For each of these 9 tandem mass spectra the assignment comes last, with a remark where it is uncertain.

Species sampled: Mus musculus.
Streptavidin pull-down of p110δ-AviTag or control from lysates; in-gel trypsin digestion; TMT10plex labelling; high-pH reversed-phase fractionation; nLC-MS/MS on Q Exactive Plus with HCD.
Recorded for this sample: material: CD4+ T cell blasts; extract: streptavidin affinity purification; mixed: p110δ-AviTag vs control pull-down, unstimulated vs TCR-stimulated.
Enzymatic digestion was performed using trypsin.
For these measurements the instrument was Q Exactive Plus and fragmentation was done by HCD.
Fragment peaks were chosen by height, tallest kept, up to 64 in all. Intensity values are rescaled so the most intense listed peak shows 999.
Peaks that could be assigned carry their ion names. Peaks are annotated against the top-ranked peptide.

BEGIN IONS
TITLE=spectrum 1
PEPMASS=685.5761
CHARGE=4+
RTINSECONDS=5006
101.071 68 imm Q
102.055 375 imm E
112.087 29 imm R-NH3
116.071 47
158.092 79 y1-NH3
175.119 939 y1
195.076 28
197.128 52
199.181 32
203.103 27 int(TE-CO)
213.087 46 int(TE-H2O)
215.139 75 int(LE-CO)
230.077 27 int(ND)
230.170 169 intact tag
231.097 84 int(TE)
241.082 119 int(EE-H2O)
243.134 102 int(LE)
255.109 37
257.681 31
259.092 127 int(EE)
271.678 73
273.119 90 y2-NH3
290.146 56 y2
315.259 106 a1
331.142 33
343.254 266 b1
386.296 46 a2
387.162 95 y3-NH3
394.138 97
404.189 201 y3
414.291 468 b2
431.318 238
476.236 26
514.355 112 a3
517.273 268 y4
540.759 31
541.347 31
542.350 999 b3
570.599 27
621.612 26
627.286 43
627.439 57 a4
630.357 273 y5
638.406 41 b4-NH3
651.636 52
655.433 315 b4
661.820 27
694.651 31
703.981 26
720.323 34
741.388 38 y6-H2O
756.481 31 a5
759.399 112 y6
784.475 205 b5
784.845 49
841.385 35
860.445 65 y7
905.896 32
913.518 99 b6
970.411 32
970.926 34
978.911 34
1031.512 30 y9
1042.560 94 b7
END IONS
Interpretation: [+229.1629]-IAQLEEELEEEQGNTELINDR and a potassium ion in place of a proton (+37.956 Da), position not fixed by the fragments
ID confidence: 90%
Organism: Mus musculus
Observed mass: 2738.275 Da

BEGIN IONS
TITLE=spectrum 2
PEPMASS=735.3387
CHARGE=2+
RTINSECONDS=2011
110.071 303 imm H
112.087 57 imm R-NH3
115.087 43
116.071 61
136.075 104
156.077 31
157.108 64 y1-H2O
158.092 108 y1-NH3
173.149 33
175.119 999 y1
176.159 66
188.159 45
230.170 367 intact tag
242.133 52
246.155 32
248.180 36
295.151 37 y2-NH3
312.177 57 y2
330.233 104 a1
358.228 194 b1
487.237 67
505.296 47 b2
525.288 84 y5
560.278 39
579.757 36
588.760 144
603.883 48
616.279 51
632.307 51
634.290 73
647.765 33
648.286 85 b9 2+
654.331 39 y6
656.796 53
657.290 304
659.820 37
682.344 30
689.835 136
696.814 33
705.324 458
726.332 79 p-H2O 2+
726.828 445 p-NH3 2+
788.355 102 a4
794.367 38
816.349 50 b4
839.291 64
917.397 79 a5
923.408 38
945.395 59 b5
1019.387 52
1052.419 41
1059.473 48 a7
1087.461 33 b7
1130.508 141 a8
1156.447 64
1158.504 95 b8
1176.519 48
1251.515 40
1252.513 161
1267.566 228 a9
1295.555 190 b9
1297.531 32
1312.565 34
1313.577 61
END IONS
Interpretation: [+229.1629]-QFC[+57.0215]EEAAAHR plus a sodium ion in place of a proton (+21.982 Da), site not determined
ID confidence: 90%
Observed mass: 1468.663 Da

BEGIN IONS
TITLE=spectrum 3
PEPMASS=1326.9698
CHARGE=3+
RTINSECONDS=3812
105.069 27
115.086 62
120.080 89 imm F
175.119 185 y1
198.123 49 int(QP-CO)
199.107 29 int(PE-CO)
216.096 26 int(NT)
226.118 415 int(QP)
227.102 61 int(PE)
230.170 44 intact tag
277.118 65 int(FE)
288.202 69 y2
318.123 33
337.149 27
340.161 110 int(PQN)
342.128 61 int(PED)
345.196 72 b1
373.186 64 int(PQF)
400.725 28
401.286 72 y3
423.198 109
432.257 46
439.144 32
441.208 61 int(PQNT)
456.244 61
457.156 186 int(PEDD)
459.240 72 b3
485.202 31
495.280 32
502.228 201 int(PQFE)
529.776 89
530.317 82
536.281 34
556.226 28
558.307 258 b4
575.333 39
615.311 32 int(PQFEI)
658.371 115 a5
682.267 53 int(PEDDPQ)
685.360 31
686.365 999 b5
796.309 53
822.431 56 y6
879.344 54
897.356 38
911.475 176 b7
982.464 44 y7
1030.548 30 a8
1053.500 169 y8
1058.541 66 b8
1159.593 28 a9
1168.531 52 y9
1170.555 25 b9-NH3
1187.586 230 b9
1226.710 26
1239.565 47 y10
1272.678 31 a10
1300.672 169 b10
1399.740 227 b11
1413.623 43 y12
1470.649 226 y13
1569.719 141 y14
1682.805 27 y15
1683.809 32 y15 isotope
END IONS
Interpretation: [+229.1629]-DGGVQPQFEIVPEDDPQNTIVGSSADAC[+57.0215]YEELLR isolated at M+1
ID confidence: 95%
Matched intensity: 84%
Bonds covered: 21 of 33
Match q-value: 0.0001
Organism: Mus musculus
Observed mass: 3977.888 Da (M+1 peak)

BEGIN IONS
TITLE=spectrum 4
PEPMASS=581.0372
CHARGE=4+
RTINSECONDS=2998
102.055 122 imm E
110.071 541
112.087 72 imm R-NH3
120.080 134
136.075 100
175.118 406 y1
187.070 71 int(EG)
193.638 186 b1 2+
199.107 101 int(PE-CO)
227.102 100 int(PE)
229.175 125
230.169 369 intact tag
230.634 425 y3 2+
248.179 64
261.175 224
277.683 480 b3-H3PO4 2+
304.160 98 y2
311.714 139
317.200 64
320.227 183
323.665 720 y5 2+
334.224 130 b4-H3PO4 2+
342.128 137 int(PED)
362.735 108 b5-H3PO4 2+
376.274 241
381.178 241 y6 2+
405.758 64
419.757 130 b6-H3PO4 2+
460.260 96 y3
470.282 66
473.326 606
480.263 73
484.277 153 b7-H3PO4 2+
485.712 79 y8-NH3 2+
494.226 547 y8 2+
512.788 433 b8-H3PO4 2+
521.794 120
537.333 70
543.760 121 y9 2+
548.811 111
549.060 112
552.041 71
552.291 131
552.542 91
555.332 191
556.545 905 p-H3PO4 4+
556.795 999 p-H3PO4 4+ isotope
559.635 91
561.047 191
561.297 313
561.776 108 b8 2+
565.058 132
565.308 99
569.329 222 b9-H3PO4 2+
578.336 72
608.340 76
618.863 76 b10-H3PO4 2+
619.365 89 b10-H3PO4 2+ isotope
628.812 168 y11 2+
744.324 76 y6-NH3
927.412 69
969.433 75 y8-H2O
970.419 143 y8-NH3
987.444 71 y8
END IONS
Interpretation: [+229.1629]-RVS[+79.9663]LGNEGLVPEDADRER
ID confidence: 98%
Matched intensity: 64%
Bonds covered: 10 of 17
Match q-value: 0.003
Organism: Mus musculus
Observed mass: 2320.120 Da

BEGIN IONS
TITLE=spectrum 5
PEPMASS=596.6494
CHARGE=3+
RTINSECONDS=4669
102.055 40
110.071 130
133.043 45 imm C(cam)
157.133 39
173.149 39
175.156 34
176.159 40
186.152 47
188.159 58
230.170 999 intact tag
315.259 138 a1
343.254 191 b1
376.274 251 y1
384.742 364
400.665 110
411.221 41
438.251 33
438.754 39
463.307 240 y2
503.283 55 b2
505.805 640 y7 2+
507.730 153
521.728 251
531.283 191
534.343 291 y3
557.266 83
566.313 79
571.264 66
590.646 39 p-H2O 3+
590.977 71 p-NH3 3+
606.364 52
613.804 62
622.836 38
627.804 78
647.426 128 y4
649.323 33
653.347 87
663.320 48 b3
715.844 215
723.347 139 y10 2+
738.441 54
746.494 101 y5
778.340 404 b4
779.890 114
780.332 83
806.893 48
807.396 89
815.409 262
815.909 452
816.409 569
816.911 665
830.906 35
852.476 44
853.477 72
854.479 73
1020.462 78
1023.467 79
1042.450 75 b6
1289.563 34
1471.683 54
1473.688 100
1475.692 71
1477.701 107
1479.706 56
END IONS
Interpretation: [+229.1629]-IC[+57.0215]C[+57.0215]DLEVLASK[+229.1629] and a sodium ion in place of a proton (+21.982 Da), position not fixed by the fragments
ID confidence: 90%
Organism: Mus musculus
Observed mass: 1786.926 Da

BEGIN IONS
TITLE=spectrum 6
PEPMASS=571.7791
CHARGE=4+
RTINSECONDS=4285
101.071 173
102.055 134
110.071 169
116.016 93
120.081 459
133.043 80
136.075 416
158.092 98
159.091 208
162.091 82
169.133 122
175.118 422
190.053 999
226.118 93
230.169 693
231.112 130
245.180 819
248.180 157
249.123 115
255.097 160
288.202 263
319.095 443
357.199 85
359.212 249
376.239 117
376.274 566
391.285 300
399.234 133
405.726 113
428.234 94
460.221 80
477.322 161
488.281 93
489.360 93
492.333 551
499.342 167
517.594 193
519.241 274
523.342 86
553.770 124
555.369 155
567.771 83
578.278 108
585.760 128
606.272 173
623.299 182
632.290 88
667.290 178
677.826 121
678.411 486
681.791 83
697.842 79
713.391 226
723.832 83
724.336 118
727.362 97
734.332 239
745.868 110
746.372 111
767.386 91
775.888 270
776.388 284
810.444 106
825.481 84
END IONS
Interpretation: no reliable match
Observed mass: 2283.087 Da

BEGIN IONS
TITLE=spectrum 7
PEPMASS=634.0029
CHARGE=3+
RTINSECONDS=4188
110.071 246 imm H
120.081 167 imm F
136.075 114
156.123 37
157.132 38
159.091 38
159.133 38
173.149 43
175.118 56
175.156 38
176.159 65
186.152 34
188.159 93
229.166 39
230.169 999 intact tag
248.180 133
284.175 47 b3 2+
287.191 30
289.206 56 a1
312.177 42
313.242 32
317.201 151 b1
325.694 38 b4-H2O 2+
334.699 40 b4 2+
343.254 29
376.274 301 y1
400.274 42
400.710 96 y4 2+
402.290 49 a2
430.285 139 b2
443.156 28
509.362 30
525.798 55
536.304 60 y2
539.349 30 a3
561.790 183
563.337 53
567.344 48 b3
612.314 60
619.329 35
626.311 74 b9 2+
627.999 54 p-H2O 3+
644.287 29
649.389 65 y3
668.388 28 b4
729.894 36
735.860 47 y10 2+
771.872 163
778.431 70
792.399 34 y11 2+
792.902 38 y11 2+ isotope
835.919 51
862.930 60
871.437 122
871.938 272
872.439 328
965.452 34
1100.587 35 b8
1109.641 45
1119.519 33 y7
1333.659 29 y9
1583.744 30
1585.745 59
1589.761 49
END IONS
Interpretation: [+229.1629]-SLHTLFGDELC[+57.0215]K[+229.1629] with a sodium ion in place of a proton (+21.982 Da); the site is not settled
ID confidence: 90%
Organism: Bos taurus
Observed mass: 1898.987 Da

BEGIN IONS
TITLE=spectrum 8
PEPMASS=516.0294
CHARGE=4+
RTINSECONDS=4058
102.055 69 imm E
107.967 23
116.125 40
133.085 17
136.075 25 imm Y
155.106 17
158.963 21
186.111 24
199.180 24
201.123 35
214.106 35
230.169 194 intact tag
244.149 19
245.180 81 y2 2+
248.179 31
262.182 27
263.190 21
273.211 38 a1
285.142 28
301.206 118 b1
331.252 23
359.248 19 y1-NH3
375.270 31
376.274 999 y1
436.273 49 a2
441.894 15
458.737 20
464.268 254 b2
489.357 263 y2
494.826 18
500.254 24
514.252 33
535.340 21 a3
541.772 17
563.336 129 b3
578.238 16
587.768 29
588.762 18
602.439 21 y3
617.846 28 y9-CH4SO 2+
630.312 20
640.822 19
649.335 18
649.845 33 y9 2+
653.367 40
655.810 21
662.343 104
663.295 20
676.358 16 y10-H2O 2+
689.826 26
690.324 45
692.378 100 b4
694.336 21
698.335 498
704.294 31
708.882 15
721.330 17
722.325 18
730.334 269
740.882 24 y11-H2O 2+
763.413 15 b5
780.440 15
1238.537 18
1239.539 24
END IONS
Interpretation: [+229.1629]-AYVEANQM[+15.9949]LGDLIK[+229.1629] with a sodium ion in place of a proton (+21.982 Da); the site is not settled
ID confidence: 90%
Observed mass: 2060.088 Da

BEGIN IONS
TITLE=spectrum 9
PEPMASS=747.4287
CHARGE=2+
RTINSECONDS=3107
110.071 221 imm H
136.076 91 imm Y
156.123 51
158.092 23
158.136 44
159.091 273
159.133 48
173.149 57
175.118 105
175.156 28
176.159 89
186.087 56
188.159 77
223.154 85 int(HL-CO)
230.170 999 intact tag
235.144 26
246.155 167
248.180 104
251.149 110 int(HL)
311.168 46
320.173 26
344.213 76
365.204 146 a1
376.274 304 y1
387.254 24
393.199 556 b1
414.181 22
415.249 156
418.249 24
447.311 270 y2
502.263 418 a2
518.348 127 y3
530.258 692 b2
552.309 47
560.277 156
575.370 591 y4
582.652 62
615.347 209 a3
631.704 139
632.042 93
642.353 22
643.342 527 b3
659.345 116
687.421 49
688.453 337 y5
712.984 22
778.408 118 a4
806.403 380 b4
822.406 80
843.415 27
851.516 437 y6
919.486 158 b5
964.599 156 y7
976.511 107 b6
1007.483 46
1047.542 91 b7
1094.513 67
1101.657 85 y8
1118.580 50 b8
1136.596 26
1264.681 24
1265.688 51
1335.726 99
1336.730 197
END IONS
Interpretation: [+229.1629]-M[+31.9898]HLYLGAAK[+229.1629]
ID confidence: 90%
Matched intensity: 72%
Bonds covered: 8 of 8
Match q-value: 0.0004
Observed mass: 1492.843 Da